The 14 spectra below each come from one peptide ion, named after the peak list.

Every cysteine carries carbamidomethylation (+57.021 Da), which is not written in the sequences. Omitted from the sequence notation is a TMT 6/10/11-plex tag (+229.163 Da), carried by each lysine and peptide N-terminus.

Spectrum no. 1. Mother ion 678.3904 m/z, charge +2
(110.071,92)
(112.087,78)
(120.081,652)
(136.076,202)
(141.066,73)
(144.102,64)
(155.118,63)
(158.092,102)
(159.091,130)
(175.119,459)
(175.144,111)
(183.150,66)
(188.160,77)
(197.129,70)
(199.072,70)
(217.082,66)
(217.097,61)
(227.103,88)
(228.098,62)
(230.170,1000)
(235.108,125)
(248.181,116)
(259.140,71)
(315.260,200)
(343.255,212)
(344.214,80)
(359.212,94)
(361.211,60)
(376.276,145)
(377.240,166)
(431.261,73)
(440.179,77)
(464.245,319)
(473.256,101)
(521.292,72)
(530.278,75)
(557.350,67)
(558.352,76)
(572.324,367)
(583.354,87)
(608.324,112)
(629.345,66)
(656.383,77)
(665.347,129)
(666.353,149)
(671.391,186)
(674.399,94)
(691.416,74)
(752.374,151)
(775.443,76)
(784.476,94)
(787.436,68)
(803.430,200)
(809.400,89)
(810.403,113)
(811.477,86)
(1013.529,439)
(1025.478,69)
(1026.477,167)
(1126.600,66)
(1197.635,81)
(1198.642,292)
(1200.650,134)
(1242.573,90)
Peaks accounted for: y1 +R at 175.119, y6 at 787.436, y8 +PE at 1013.529, b1 +L at 343.255, b5 at 811.477, y1-NH3 at 158.092, a1 at 315.260, immonium R-NH3 at 112.087, whole tag at 230.170
Suggested sequence: LPELEQLER (prob. 0.95)
Calculated mass: 1354.7659 Da
Neutral mass: 1354.766 Da

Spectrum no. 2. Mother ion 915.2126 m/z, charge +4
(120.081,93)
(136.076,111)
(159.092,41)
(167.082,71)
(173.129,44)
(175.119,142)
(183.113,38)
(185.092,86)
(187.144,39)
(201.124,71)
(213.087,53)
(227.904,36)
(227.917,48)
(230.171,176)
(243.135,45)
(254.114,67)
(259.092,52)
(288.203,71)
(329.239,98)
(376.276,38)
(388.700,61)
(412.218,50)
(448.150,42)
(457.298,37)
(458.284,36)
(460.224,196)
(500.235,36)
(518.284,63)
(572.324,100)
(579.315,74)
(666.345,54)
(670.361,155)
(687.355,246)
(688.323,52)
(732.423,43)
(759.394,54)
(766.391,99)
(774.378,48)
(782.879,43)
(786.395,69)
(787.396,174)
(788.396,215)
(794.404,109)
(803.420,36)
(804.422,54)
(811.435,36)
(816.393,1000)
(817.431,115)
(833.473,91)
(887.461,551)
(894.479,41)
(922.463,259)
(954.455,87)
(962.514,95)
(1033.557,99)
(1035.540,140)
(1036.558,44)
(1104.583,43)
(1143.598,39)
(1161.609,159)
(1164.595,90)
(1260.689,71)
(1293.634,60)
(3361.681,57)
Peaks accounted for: y1 +R at 175.119, y2 +L at 288.203, y6 at 732.423, y7 +T at 833.473, y8 +E at 962.514, y9 +A at 1033.557, y10 +A at 1104.583, y11 +G at 1161.609, y12 +V at 1260.689, b2 +YW at 579.315, b3 +S at 666.345, b4 +Q at 794.404, b5 +Q at 922.463, b6 +I at 1035.540, b7 +E at 1164.595, b8 +E at 1293.634, y11-H2O at 1143.598, internal QIEE at 500.235, immonium Y at 136.076, immonium W at 159.092, whole tag at 230.171
Suggested sequence: YWSQQIEESTTVVTTQSAEVGAAETTLTELR (prob. 0.99)
Calculated mass: 3656.8260 Da
Neutral mass: 3656.821 Da

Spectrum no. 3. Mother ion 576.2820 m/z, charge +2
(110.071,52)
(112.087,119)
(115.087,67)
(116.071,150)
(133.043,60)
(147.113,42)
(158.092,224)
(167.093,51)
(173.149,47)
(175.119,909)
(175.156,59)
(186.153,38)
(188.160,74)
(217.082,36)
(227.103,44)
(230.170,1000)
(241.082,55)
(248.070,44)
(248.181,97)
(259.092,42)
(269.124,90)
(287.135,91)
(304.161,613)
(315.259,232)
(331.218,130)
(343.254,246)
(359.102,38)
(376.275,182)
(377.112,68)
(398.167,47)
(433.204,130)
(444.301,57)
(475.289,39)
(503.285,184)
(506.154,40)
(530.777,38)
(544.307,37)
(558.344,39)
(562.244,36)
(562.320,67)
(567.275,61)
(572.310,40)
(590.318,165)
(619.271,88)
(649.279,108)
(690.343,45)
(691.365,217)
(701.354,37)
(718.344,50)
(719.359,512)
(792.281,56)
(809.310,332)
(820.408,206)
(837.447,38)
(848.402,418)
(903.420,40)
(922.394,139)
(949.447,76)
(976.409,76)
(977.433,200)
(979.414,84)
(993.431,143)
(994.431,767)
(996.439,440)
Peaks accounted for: y1 +R at 175.119, y2 +E at 304.161, y3 +E at 433.204, y4 +E at 562.244, y5 +S at 649.279, y6 +C at 809.310, b1 +I at 343.254, b2 +C at 503.285, b3 +S at 590.318, b4 +E at 719.359, b5 +E at 848.402, y1-NH3 at 158.092, y2-NH3 at 287.135, y6-NH3 at 792.281, b3-H2O at 572.310, b4-H2O at 701.354, a1 at 315.259, a2 at 475.289, a3 at 562.320, a4 at 691.365, a5 at 820.408, precursor-H2O²⁺ at 567.275, internal SE at 217.082, internal EE-H2O at 241.082, internal CS at 248.070, internal EE at 259.092, internal CSE-H2O at 359.102, internal CSE at 377.112, internal CSEE at 506.154, immonium R-NH3 at 112.087, immonium C(cam) at 133.043, whole tag at 230.170
Suggested sequence: ICSEEER (prob. 0.99)
Calculated mass: 1150.5491 Da
Neutral mass: 1150.549 Da

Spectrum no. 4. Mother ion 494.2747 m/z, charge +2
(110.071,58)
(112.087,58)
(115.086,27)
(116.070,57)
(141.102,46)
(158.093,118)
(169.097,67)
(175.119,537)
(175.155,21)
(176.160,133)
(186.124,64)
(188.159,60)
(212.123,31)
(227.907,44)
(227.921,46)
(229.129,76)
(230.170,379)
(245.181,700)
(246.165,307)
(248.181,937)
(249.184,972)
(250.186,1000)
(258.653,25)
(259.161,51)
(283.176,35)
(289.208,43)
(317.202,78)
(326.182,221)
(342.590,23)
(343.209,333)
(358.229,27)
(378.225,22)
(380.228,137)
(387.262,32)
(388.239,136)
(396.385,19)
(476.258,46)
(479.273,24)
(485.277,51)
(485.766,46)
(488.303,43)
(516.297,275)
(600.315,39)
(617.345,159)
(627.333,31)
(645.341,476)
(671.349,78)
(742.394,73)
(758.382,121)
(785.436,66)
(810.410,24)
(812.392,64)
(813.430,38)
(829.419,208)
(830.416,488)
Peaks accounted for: y1 +R at 175.119, y3 +PA at 343.209, y5 +QE at 600.315, y6 +A at 671.349, b1 +S at 317.202, b2 +A at 388.239, b3 +Q at 516.297, b4 +E at 645.341, b5 +P at 742.394, b6 +A at 813.430, y1-NH3 at 158.093, y2-NH3 at 229.129, y3-NH3 at 326.182, b4-H2O at 627.333, a1 at 289.208, a3 at 488.303, a4 at 617.345, a6 at 785.436, precursor-NH3²⁺ at 485.766, immonium R-NH3 at 112.087, whole tag at 230.170
Suggested sequence: SAQEPAR (prob. 0.99)
Calculated mass: 986.5348 Da
Neutral mass: 986.535 Da

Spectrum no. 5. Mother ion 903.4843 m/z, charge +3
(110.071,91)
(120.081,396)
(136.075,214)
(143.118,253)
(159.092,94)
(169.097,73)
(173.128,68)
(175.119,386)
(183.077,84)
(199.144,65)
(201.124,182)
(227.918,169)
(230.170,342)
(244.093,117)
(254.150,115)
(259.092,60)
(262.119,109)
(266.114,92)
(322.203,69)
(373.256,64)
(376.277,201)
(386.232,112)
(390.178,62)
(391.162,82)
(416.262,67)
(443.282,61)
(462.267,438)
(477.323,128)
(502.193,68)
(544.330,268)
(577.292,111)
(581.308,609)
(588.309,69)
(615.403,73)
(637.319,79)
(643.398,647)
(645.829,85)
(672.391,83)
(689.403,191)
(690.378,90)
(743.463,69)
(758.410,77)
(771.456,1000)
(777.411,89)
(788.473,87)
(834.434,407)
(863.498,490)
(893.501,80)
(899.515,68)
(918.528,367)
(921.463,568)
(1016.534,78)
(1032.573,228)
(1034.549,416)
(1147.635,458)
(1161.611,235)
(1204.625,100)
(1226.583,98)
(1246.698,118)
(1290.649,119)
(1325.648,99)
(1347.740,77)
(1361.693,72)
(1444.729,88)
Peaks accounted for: y1 +R at 175.119, y4 +SSI at 462.267, y5 +D at 577.292, y6 +I at 690.378, y7 +S at 777.411, y8 +G at 834.434, y9 +S at 921.463, y10 +L at 1034.549, y11 +I at 1147.635, y12 +V at 1246.698, y13 +T at 1347.740, b2 +VN at 443.282, b3 +T at 544.330, b4 +V at 643.398, b5 +Q at 771.456, b6 +F at 918.528, b7 +N at 1032.573, b8 +E at 1161.611, b9 +E at 1290.649, b10 +A at 1361.693, y10-H2O at 1016.534, b11-H2O at 1444.729, a4 at 615.403, a5 at 743.463, internal TV-CO at 173.128, internal TV at 201.124, internal NE at 244.093, internal EE at 259.092, internal FN at 262.119, internal QFN at 390.178, internal FNE at 391.162, immonium F at 120.081, whole tag at 230.170
Suggested sequence: VNTVQFNEEATVILSGSIDSSIR (prob. 0.99)
Calculated mass: 2707.4231 Da
Neutral mass: 2707.431 Da

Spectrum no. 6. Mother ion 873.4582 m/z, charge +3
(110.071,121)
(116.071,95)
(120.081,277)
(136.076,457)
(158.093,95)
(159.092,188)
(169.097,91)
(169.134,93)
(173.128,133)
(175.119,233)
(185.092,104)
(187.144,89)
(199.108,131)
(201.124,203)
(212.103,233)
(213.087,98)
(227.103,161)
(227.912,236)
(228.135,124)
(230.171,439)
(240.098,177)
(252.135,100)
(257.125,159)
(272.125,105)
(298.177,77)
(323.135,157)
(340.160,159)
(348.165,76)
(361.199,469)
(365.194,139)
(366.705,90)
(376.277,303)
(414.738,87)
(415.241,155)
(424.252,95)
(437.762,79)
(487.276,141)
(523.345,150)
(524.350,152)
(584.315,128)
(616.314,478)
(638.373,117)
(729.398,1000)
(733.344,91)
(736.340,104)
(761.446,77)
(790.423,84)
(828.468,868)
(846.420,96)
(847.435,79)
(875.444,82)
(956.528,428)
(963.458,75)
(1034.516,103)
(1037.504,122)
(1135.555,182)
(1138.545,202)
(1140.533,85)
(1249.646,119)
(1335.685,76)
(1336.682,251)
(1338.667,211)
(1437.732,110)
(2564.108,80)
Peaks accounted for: y1 +R at 175.119, y2 +W at 361.199, b2 +QE at 487.276, b3 +E at 616.314, b4 +L at 729.398, b5 +V at 828.468, b6 +Q at 956.528, y1-NH3 at 158.093, immonium W at 159.092, whole tag at 230.171
Suggested sequence: QEELVQQTVSLTSTLQQDWR (prob. 0.90)
Calculated mass: 2617.3550 Da
Neutral mass: 2617.353 Da

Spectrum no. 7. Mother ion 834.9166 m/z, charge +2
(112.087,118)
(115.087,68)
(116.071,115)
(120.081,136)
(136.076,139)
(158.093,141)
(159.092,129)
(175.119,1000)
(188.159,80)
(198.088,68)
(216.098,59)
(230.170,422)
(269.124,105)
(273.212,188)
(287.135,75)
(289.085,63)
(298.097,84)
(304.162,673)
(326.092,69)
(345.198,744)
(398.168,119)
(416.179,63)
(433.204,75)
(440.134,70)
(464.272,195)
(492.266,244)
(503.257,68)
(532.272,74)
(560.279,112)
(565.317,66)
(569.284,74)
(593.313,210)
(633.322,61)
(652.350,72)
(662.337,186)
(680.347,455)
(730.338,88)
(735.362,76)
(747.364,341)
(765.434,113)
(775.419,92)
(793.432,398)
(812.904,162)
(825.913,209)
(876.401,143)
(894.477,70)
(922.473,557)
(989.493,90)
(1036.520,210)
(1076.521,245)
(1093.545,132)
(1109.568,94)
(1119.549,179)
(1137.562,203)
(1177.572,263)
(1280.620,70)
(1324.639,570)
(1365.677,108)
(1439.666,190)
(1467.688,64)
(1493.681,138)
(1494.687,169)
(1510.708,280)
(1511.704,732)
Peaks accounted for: y1 +R at 175.119, y2 +E at 304.162, y3 +E at 433.204, y4 +V at 532.272, y5 +T at 633.322, y6 +N at 747.364, y7 +E at 876.401, y8 +L at 989.493, y9 +S at 1076.521, y10 +T at 1177.572, y11 +F at 1324.639, b1 +D at 345.198, b2 +F at 492.266, b3 +T at 593.313, b4 +S at 680.347, b5 +L at 793.432, b6 +E at 922.473, b7 +N at 1036.520, b8 +T at 1137.562, b10 +VE at 1365.677, y1-NH3 at 158.093, y2-NH3 at 287.135, y3-NH3 at 416.179, y6-NH3 at 730.338, b4-H2O at 662.337, b5-H2O at 775.419, b8-H2O at 1119.549, a2 at 464.272, a3 at 565.317, a4 at 652.350, a5 at 765.434, a6 at 894.477, a8 at 1109.568, precursor-H2O²⁺ at 825.913, internal NT-H2O at 198.088, internal NT at 216.098, immonium R-NH3 at 112.087, immonium F at 120.081, whole tag at 230.170
Suggested sequence: DFTSLENTVEER (prob. 0.99)
Calculated mass: 1667.8205 Da
Neutral mass: 1667.819 Da

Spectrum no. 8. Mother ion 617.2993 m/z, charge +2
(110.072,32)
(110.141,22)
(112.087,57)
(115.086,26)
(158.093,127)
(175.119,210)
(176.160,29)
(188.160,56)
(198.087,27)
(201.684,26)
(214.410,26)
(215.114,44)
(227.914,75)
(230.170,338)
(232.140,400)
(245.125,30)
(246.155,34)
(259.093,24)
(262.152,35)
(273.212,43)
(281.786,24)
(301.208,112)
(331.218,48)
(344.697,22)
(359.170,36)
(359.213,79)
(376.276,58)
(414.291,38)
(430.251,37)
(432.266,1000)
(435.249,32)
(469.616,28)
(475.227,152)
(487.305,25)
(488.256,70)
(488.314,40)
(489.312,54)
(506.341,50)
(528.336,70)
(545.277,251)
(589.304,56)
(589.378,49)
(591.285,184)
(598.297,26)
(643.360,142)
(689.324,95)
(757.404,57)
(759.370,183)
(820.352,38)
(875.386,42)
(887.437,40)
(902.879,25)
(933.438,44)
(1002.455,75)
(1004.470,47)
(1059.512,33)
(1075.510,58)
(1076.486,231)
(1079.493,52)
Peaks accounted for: y1 +R at 175.119, y2 +G at 232.140, y4 +QD at 475.227, y6 +VD at 689.324, y8 +AD at 875.386, b1 +E at 359.213, b2 +A at 430.251, b3 +D at 545.277, b5 +VD at 759.370, b6 +Q at 887.437, b7 +D at 1002.455, y1-NH3 at 158.093, y2-NH3 at 215.114, a1 at 331.218, immonium R-NH3 at 112.087, whole tag at 230.170
Suggested sequence: EADVDQDGR (prob. 0.99)
Calculated mass: 1232.5836 Da
Neutral mass: 1232.584 Da

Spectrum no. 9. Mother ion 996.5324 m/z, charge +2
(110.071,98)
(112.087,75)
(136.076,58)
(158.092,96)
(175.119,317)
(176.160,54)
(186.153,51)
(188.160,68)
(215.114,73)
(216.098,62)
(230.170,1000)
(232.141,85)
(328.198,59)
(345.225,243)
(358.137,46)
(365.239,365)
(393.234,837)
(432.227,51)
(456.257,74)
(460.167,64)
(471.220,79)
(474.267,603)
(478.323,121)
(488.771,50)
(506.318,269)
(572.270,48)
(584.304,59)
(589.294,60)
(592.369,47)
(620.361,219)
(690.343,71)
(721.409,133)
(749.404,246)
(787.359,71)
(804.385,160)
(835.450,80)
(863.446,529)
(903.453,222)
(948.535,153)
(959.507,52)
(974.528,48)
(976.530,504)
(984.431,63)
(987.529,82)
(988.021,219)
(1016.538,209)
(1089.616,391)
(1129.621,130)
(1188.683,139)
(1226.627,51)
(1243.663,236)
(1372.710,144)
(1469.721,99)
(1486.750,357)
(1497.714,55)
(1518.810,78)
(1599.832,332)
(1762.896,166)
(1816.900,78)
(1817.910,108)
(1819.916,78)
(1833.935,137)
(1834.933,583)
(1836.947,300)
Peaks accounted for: y1 +R at 175.119, y2 +G at 232.141, y3 +L at 345.225, y4 +E at 474.267, y5 +D at 589.294, y6 +T at 690.343, y7 +N at 804.385, y8 +V at 903.453, y9 +I at 1016.538, y10 +L at 1129.621, y11 +N at 1243.663, y12 +E at 1372.710, y13 +N at 1486.750, y14 +I at 1599.832, b1 +Y at 393.234, b2 +I at 506.318, b3 +N at 620.361, b4 +E at 749.404, b5 +N at 863.446, b6 +L at 976.530, b7 +I at 1089.616, b8 +V at 1188.683, b11 +NTD at 1518.810, y1-NH3 at 158.092, y2-NH3 at 215.114, y3-NH3 at 328.198, y4-H2O at 456.257, y5-NH3 at 572.270, y7-NH3 at 787.359, y11-NH3 at 1226.627, y13-NH3 at 1469.721, b6-NH3 at 959.507, a1 at 365.239, a2 at 478.323, a3 at 592.369, a4 at 721.409, a5 at 835.450, a6 at 948.535, precursor-H2O²⁺ at 987.529, precursor-NH3²⁺ at 988.021, internal NT at 216.098, internal NEN at 358.137, internal NTDE at 460.167, internal INEN at 471.220, immonium R-NH3 at 112.087, immonium Y at 136.076, whole tag at 230.170
Suggested sequence: YINENLIVNTDELGR (prob. 0.99)
Calculated mass: 1991.0527 Da
Neutral mass: 1991.050 Da

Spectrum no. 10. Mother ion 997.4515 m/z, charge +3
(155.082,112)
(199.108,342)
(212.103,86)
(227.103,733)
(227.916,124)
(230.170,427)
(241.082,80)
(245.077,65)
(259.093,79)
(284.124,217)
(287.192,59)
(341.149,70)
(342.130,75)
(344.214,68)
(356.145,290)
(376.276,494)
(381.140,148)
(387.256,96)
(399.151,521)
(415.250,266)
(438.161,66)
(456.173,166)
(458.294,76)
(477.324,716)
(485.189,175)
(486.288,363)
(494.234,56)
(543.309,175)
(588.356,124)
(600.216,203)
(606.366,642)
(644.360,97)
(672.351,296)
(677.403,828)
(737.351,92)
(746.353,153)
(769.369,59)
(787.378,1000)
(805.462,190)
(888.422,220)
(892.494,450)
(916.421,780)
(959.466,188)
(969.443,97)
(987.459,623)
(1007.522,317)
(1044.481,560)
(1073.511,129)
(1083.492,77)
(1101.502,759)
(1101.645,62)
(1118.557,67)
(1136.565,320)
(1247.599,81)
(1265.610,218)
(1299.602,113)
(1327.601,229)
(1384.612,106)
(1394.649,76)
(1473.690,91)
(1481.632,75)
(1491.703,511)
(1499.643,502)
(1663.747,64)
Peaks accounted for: y1 +K at 376.276, y2 +T at 477.324, y3 +E at 606.366, y4 +A at 677.403, y5 +Q at 805.462, y6 +S at 892.494, y7 +D at 1007.522, y8 +E at 1136.565, y9 +E at 1265.610, y10 +E at 1394.649, y11 +P at 1491.703, y11²⁺ at 746.353, y13 +GD at 1663.747, b1 +G at 287.192, b2 +G at 344.214, b3 +A at 415.250, b4 +A at 486.288, b5 +G at 543.309, b6 +E at 672.351, b7 +D at 787.378, b8 +E at 916.421, b9 +A at 987.459, b10 +G at 1044.481, b11 +G at 1101.502, b13 +PE at 1327.601, b14 +G at 1384.612, b15 +D at 1499.643, y3-H2O at 588.356, y8-H2O at 1118.557, y9-H2O at 1247.599, y11-H2O at 1473.690, y11-H2O²⁺ at 737.351, b7-H2O at 769.369, b9-H2O at 969.443, b11-H2O at 1083.492, b15-H2O at 1481.632, a3 at 387.256, a4 at 458.294, a6 at 644.360, a8 at 888.422, a9 at 959.466, a11 at 1073.511, a13 at 1299.602, internal GP at 155.082, internal PE-CO at 199.108, internal GGP at 212.103, internal PE at 227.103, internal EE-H2O at 241.082, internal ED at 245.077, internal EE at 259.093, internal GPE at 284.124, internal DPE at 342.130, internal PEE at 356.145, internal PEGD at 399.151, internal PEEE at 485.189, internal PEEED at 600.216, whole tag at 230.170
Suggested sequence: GGAAGEDEAGGPEGDPEEEDSQAETK (prob. 0.99)
Calculated mass: 2989.3314 Da
Neutral mass: 2989.333 Da

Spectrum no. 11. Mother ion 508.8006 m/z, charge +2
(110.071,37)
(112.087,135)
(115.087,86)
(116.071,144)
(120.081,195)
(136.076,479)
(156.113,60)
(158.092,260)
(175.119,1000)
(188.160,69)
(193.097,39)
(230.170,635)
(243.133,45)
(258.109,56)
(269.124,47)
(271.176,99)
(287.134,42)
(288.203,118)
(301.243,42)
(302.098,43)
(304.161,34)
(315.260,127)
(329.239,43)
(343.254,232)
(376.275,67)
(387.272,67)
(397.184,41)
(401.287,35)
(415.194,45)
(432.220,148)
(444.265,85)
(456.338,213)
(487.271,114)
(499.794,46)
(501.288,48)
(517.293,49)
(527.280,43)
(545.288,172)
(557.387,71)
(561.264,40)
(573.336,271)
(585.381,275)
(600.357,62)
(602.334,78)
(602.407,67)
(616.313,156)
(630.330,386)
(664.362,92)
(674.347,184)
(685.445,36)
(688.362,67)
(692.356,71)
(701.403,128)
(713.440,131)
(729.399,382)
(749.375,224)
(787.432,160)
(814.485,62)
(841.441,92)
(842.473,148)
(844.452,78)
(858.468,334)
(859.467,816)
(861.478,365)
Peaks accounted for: y1 +R at 175.119, y2 +L at 288.203, y3 +V at 387.272, y5 +GE at 573.336, y6 +D at 688.362, b1 +V at 329.239, b2 +D at 444.265, b3 +G at 501.288, b4 +E at 630.330, b5 +V at 729.399, y1-NH3 at 158.092, y2-NH3 at 271.176, a1 at 301.243, a4 at 602.334, a5 at 701.403, precursor-H2O²⁺ at 499.794, internal DGE at 302.098, immonium R-NH3 at 112.087, whole tag at 230.170
Suggested sequence: VDGEVLR (prob. 0.99)
Calculated mass: 1015.5865 Da
Neutral mass: 1015.587 Da

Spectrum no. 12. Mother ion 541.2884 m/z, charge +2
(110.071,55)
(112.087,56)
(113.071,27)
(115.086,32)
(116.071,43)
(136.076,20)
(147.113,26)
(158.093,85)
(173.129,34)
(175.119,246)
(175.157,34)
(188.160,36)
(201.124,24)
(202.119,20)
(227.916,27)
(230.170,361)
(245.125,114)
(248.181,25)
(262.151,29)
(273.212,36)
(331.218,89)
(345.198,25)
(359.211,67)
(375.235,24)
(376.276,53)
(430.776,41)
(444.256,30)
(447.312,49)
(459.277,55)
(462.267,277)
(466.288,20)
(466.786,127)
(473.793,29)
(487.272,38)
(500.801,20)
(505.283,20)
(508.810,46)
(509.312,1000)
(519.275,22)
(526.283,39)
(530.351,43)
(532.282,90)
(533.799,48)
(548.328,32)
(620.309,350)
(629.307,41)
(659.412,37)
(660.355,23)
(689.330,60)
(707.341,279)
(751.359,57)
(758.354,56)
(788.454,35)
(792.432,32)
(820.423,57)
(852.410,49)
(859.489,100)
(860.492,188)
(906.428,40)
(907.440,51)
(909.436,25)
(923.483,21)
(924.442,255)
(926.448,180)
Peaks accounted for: y1 +R at 175.119, y2 +S at 262.151, y3 +I at 375.235, y4 +S at 462.267, y7 +SSD at 751.359, b1 +T at 331.218, b3 +SS at 505.283, b4 +D at 620.309, b5 +S at 707.341, b6 +I at 820.423, y1-NH3 at 158.093, y2-NH3 at 245.125, y4-H2O at 444.256, b3-H2O at 487.272, b5-H2O at 689.330, a6 at 792.432, precursor-H2O²⁺ at 532.282, immonium R-NH3 at 112.087, whole tag at 230.170
Suggested sequence: TSSDSISR (prob. 0.99)
Calculated mass: 1080.5614 Da
Neutral mass: 1080.562 Da

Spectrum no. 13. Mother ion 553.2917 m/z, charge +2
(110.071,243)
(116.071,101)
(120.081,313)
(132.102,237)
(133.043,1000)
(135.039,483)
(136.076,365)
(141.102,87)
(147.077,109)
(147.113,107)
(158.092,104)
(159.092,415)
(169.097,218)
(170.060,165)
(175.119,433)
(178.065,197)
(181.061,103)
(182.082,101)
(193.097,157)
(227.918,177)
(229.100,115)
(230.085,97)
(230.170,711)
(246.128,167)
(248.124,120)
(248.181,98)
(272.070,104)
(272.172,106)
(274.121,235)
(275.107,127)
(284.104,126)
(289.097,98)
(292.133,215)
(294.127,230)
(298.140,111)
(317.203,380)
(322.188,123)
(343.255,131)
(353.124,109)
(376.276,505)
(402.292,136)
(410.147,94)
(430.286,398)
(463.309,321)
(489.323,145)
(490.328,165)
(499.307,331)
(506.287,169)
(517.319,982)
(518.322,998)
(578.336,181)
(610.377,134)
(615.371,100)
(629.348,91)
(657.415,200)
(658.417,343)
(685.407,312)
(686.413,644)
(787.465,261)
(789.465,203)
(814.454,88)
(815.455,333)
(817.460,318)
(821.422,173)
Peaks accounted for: y1 +L at 132.102, y2 +C at 292.133, b1 +S at 317.203, b2 +L at 430.286, b3 +S at 517.319, b5 +PA at 685.407, b6 +E at 814.454, y2-H2O at 274.121, b3-H2O at 499.307, a2 at 402.292, a3 at 489.323, a5 at 657.415, immonium C(cam) at 133.043, whole tag at 230.170
Suggested sequence: SLSPAECL (prob. 0.99)
Calculated mass: 1104.5688 Da
Neutral mass: 1104.569 Da

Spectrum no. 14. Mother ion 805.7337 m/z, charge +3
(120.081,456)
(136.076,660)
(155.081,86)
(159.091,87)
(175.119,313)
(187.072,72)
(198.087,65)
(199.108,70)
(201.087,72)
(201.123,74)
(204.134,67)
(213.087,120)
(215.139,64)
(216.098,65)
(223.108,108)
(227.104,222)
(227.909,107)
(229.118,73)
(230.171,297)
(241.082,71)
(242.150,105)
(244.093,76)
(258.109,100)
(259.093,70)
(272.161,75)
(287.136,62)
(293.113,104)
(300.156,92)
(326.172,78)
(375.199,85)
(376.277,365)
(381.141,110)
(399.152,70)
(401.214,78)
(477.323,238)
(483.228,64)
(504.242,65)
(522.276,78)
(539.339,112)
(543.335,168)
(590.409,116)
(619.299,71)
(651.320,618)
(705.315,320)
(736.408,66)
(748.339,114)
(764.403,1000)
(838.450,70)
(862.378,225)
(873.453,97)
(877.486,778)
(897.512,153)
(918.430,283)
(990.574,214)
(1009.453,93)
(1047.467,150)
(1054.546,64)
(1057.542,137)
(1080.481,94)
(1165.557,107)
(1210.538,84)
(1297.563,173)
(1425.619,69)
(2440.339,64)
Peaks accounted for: y1 +R at 175.119, y3 +AE at 375.199, y4 +E at 504.242, y6 +SN at 705.315, y8 +NV at 918.430, y9 +E at 1047.467, y10 +Y at 1210.538, y11 +S at 1297.563, y12 +Q at 1425.619, b2 +EY at 522.276, b3 +E at 651.320, b4 +I at 764.403, b5 +L at 877.486, b6 +L at 990.574, y2-NH3 at 287.136, a4 at 736.408, internal QS-H2O at 198.087, internal EA at 201.087, internal QS at 216.098, internal LQ at 242.150, internal EN at 244.093, internal YE at 293.113, immonium Y at 136.076, whole tag at 230.171
Suggested sequence: EYEILLQSYENVSNEAER (prob. 0.99)
Calculated mass: 2414.1804 Da
Neutral mass: 2414.179 Da

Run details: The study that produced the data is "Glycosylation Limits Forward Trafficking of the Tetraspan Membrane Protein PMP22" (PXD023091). Organism: Homo sapiens. Recorded for this sample: strain: HEK293; material: cell lysate; treatment: anti-myc co-immunoprecipitation (PMP22 bait); extract: anti-myc immunoprecipitate; method: TMT 6-plex, MudPIT LC-MS/MS. The proteins underwent trypsin digestion. Fragmentation used: HCD.